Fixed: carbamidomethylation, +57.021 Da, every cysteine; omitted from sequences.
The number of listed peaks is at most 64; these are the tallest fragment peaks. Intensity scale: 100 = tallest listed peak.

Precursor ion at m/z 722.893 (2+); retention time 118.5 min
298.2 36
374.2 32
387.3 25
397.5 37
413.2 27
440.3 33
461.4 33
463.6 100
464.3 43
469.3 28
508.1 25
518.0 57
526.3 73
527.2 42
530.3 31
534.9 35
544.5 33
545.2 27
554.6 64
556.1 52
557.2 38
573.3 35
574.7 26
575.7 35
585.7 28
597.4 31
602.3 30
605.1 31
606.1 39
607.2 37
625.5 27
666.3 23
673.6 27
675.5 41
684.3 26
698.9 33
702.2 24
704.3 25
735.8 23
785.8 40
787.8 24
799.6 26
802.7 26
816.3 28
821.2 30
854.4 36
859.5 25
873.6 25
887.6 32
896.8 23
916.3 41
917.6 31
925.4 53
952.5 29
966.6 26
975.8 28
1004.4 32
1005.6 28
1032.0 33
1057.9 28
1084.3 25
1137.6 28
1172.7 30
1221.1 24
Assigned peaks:
* 573.3 = y(6)
* 298.2 = b(3) +AII
* 397.5 = b(4) +V
* 526.3 = b(5) +E
* 673.6 = b(6) +F
* 684.3 = y(7)-NH3
* 508.1 = b(5)-H2O
Hits:
1) AIIVEFAQQGLNAA	35%

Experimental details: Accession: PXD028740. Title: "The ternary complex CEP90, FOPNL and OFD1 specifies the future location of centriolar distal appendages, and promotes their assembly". Organism of origin: Homo sapiens. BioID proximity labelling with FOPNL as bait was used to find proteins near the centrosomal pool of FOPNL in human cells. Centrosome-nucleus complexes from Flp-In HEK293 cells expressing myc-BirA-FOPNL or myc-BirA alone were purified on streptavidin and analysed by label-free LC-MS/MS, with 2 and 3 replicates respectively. Experimental condition: strain: HEK293 Flp-In T-REx; material: centrosome-nucleus complexes; extract: streptavidin pull-down (BioID). Digestion protease: trypsin. The measurements used Orbitrap Fusion as the mass spectrometer and CID for fragmentation. Expect fragment mass errors of up to 0.5 m/z.